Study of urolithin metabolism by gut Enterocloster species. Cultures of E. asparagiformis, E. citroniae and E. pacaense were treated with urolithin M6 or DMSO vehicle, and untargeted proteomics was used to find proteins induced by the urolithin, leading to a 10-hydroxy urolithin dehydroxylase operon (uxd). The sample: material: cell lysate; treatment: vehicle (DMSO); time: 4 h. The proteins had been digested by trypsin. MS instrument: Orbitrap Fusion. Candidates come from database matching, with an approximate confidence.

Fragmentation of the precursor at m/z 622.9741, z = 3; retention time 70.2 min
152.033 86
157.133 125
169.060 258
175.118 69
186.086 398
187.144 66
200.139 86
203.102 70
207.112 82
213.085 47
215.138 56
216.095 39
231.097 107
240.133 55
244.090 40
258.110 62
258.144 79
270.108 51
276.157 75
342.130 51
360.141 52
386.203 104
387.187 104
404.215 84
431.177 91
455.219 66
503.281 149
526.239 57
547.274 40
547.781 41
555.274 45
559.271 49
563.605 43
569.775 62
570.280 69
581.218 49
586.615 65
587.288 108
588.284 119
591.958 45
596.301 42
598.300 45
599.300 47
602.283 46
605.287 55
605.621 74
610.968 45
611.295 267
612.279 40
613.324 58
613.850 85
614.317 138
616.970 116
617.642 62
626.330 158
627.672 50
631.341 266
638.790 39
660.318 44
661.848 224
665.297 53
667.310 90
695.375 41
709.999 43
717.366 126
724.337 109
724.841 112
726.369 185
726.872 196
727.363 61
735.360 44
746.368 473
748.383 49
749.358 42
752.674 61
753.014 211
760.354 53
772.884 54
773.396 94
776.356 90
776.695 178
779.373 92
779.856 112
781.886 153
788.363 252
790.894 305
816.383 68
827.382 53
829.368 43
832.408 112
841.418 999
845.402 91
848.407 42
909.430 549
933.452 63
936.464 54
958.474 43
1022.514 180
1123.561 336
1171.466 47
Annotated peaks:
ion	m/z
y14^2	841.418
y7	909.430
y6	746.368
b2	186.086
y9	1123.561
y13^2	790.894
y5	631.341
b2-NH3	169.060
y11^2	661.848
y12^2+i	726.872
y12^2	726.369
y8	1022.514
y10^2	626.330
y13-H2O^2	781.886
y4	503.281
y5-NH3	614.317
y12-H2O^2	717.366
precursor-H2O^3	616.970
y14-H2O^2	832.408
int(TE)	231.097
y3-H2O	386.203
y3-NH3	387.187
int(TEEA)	431.177
b8	845.402
int(AK)	200.139
y3	404.215
y2-H2O	258.144
y2	276.157
int(TE-CO)	203.102
y7^2	455.219
int(TL-CO)	187.144
int(QE)	258.110
y5-H2O	613.324
int(TL)	215.138
b8-H2O	827.382
int(TEE)	360.141
b3-NH3	270.108
int(TEE-H2O)	342.130
int(TE-H2O)	213.085
b9	958.474
int(DQ)	244.090
Ranked matches:
  GQTEEAKTLYDQVQEK (prob. 99%)
Modifications: none
Chemical formula: C79H127N21O31
Monoisotopic mass: 1865.9007 Da
Bonds covered: 13 of 15
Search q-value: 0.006
Protein match: DUF6612 family protein (WMQ36_16325, A0ABV1D806)
Position in protein: 25-40
Observed mass: 1865.900 Da
Specificity: one end was not made by the enzyme